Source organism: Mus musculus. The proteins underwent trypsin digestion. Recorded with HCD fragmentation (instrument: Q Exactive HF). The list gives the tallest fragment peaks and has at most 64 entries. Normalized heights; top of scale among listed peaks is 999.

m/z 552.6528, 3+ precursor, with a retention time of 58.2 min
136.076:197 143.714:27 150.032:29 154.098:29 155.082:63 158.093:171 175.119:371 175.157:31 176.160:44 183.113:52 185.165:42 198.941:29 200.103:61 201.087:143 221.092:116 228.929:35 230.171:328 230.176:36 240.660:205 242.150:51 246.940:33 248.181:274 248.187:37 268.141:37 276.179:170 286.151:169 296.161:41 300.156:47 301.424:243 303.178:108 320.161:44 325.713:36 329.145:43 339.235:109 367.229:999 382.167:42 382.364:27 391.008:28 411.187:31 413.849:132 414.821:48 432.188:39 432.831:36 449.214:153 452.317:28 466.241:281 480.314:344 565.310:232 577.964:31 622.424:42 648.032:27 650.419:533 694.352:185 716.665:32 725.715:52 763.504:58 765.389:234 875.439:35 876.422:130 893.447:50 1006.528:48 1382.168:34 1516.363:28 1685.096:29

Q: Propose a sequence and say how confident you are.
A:
  [TMT6plex]-HIAVLQAEVYGAR, 0.99

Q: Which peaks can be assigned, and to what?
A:
175.119 → y1
303.178 → y3
466.241 → y4
565.310 → y5
694.352 → y6
765.389 → y7
893.447 → y8
1006.528 → y9
367.229 → b1
480.314 → b2
240.660 → b2 2+
276.179 → b3 2+
650.419 → b4
325.713 → b4 2+
763.504 → b5
158.093 → y1-NH3
286.151 → y3-NH3
449.214 → y4-NH3
875.439 → y8-H2O
876.422 → y8-NH3
339.235 → a1
452.317 → a2
622.424 → a4
200.103 → int QA
201.087 → int AE
221.092 → int YG
242.150 → int LQ
300.156 → int AEV
320.161 → int VYG
329.145 → int QAE
136.076 → immonium Y
230.171 → intact tag

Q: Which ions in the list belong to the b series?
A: b1, b2, b3, b4 and b5.

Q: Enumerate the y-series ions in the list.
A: y1, y3, y4, y5, y6, y7, y8 and y9.